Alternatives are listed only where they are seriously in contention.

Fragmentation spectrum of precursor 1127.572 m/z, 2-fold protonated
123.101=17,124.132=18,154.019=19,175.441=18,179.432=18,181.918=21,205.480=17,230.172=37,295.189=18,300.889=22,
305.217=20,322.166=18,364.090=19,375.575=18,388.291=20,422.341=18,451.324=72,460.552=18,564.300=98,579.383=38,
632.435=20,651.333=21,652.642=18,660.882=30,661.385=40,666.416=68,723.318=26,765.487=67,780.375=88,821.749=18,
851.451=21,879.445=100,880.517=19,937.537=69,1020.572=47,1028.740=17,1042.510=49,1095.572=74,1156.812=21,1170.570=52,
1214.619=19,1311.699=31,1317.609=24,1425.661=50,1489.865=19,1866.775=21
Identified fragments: 305.217 (cleaved tag), 451.324 (y1), 564.300 (b3), 579.383 (y2), 651.333 (b4), 666.416 (y3), 765.487 (y4), 780.375 (b5), 851.451 (a6), 879.445 (b6), 880.517 (y5), 937.537 (y6), 1020.572 (y7-CH4SO), 1042.510 (b7), 1095.572 (precursor-CH4SO(2+)), 1170.570 (b8), 1311.699 (y9-CH4SO), 1317.609 (b9), 1425.661 (b11-CH4SO)
Best candidate: [TMTpro]-SGDSEVYQM[Oxidation]GDVSQK[TMTpro], very strong
PTMs: a TMTpro tag on the N-terminus, oxidation on M9 and a TMTpro tag on K15 | Monoisotopic mass: 2253.1080 Da | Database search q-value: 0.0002 | Taxon: Mus musculus | Order not shown by the fragments: S1-D3

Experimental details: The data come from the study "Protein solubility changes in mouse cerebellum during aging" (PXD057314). This sample is of Mus musculus origin. Sample details: run type: fraction series; material: cerebellum; fraction: 42. enzyme=trypsin. Mass spectrometer: Orbitrap Exploris 480. Fragmentation method: HCD.